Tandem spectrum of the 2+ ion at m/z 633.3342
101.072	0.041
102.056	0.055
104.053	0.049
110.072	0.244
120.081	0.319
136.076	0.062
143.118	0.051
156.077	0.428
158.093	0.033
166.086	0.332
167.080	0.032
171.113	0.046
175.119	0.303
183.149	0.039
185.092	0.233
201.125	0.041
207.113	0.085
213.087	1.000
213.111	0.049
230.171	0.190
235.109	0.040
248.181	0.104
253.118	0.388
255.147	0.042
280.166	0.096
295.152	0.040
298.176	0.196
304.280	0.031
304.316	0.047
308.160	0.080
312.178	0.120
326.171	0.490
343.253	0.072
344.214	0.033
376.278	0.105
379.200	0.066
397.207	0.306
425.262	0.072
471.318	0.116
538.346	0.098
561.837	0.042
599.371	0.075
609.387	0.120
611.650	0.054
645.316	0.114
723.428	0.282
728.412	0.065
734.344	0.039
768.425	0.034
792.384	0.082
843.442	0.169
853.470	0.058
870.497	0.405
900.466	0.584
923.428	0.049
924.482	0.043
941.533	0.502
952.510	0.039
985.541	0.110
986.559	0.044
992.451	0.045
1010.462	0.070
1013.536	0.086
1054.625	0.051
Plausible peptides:
* (+229.16)-LQQEDGISF (confidence 99%)
Modifications: a TMT 6/10/11-plex tag on the N-terminus | Formula: C53[13C]4H89N12[15N]O19 | Mass error: +2.9 ppm | Explained intensity: 28% | Species: Rattus norvegicus | Neutral mass: 1264.654 Da | Cleavage: one end was not made by the enzyme | Residues whose order the peaks leave open: none
Peak annotations: 101.072 is immonium Q, 102.056 is immonium E, 120.081 is immonium F, 166.086 is y1, 230.171 is whole tag, 235.109 is y2-18, 253.118 is y2, 343.253 is b1, 471.318 is b2, 599.371 is b3, 728.412 is b4, 843.442 is b5, 900.466 is b6, 923.428 is y8, 1013.536 is b7

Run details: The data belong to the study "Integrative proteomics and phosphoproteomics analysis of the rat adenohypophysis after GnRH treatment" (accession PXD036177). The sample comes from Rattus norvegicus. The sample: material: adenohypophysis; multiplexed conditions: negative control and GnRH (gonadorelin) treated. Digest: trypsin. Mass spectrometer: Q Exactive HF. Fragmentation method: HCD.